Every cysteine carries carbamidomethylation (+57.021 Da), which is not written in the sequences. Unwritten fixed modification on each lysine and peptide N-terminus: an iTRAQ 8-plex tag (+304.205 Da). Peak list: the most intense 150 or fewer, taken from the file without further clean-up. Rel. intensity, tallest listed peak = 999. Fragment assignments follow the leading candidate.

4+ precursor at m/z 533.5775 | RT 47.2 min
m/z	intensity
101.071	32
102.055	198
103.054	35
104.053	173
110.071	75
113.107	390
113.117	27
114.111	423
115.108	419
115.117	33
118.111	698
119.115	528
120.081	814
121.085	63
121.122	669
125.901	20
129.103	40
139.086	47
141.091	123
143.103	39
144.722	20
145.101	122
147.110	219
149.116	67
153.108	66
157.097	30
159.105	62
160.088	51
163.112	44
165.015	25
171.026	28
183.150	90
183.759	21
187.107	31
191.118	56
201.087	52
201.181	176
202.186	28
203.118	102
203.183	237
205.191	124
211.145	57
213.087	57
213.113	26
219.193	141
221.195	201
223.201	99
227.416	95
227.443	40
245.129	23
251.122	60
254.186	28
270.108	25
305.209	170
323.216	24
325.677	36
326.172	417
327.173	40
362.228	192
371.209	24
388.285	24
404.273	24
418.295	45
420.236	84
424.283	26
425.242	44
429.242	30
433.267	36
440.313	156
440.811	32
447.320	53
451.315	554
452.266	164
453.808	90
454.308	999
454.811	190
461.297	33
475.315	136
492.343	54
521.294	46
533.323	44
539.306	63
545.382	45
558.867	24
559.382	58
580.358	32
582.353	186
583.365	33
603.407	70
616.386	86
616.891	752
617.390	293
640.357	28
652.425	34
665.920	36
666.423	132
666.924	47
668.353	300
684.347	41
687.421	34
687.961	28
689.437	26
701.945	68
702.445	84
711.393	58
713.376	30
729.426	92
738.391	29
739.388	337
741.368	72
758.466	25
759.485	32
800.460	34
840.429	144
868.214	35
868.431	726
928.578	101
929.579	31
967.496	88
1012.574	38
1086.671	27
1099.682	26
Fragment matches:
m/z 451.315: y1 +K
m/z 582.353: y2 +M
m/z 729.426: y3 +F
m/z 800.460: y4 +A
m/z 362.228: b1 +G
m/z 475.315: b2 +L
m/z 454.308: b3(2+) +K
m/z 559.382: b5(2+) +PL
m/z 616.891: b6(2+) +D
m/z 666.423: b7(2+) +V
m/z 701.945: b8(2+) +A
m/z 447.320: a2
m/z 326.172: int(PLD)
m/z 758.466: int(KPLD)
m/z 104.053: immonium M
m/z 305.209: cleaved tag
m/z 113.107: tag reporter
m/z 113.117: tag reporter
m/z 114.111: tag reporter
m/z 115.108: tag reporter
m/z 115.117: tag reporter
m/z 118.111: tag reporter
m/z 119.115: tag reporter
m/z 121.122: tag reporter
m/z 327.173: int(PLD)+i
m/z 454.811: b3(2+)+i
m/z 617.390: b6(2+)+i
m/z 666.924: b7(2+)+i
m/z 702.445: b8(2+)+i
Sequence: GLKPLDVAFMK
Assignment confidence: 99%
Close rivals: none
Calculated mass: 2130.3003 Da | Source protein: Septin (SEPTIN2, A0A452G8J5) | Organism: Capra hircus | Order not fixed by the main ion series: P4-L5

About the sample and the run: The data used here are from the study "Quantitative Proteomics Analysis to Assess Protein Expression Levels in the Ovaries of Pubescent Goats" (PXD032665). Sample species: Capra hircus. Sample details: strain: Anhui white goat; material: ovary; itraq mix: prepubertal and pubertal ovaries. The peptides come from proteins digested with trypsin. MS/MS acquired on Q Exactive HF.